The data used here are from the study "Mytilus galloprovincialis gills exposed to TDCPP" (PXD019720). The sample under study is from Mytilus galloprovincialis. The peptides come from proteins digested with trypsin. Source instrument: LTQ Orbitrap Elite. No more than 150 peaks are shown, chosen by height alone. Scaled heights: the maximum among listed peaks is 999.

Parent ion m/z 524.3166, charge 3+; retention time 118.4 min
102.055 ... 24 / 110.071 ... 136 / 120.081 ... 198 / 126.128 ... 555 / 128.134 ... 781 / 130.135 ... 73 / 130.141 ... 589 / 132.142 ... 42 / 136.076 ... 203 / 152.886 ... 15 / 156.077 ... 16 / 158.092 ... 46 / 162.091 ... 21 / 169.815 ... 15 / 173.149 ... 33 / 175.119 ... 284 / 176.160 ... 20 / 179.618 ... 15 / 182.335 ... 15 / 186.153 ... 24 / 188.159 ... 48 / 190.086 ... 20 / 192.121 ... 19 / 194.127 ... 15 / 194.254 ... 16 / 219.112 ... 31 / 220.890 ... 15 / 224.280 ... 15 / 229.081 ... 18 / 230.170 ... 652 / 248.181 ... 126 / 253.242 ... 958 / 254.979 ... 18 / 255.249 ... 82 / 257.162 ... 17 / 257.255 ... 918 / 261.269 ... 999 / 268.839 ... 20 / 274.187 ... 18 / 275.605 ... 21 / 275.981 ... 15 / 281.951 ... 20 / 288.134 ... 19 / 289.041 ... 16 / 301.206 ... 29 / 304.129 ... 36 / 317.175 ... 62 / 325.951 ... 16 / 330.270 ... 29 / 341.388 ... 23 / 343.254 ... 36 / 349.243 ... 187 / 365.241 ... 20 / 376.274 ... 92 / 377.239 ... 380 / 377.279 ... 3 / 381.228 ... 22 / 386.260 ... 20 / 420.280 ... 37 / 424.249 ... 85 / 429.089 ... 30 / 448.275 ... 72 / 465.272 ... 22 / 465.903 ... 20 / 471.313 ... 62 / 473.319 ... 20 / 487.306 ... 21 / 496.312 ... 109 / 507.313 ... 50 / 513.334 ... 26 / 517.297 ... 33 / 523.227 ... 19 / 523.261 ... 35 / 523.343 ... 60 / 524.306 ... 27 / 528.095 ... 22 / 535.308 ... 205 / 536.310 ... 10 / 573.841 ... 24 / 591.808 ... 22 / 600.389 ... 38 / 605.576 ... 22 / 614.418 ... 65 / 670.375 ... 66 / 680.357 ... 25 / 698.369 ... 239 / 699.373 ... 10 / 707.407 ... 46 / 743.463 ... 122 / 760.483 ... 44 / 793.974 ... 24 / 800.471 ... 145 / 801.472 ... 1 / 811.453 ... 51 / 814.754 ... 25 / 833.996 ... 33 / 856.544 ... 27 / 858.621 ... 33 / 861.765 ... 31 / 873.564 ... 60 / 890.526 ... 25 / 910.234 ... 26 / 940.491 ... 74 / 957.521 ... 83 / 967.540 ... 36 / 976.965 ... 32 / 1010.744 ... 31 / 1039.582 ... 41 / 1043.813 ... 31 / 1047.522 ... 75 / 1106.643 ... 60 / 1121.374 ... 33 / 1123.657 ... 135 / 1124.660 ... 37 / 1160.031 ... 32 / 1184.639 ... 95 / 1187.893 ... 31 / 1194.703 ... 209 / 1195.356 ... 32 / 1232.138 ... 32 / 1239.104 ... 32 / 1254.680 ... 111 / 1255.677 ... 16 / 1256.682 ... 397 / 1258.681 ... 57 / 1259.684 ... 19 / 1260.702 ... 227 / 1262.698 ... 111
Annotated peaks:
m/z 175.119: y1 +R
m/z 274.187: y2 +V
m/z 760.483: y4 +EK[TMT6plex]
m/z 873.564: y5 +I
m/z 1123.657: y7 +SY
m/z 1194.703: y8 +A
m/z 377.239: b1 +[TMT6plex]-F
m/z 448.275: b2 +A
m/z 535.308: b3 +S
m/z 698.369: b4 +Y
m/z 811.453: b5 +I
m/z 940.491: b6 +E
m/z 158.092: y1-NH3
m/z 257.162: y2-NH3
m/z 614.418: y3-NH3
m/z 743.463: y4-NH3
m/z 856.544: y5-NH3
m/z 1106.643: y7-NH3
m/z 517.297: b3-H2O
m/z 680.357: b4-H2O
m/z 349.243: a1
m/z 420.280: a2
m/z 507.313: a3
m/z 670.375: a4
m/z 600.389: IEK[TMT6plex] internal
m/z 102.055: E immonium
m/z 120.081: F immonium
m/z 136.076: Y immonium
m/z 230.170: intact tag
m/z 126.128: tag reporter
m/z 128.134: tag reporter
m/z 130.135: tag reporter
m/z 130.141: tag reporter
m/z 536.310: b3 isotope
m/z 699.373: b4 isotope
m/z 1124.660: y7 isotope
Best match: [TMT6plex]-FASYIEK[TMT6plex]VR (very high, 99%)
Error: -0.3 ppm; Matched intensity: 46%; Protein match: Uncharacterized protein (MGAL_10B077567, A0A8B6HIW0); Protein positions: 92-100; Protein's organism: Mytilus galloprovincialis; Order taken from the database: none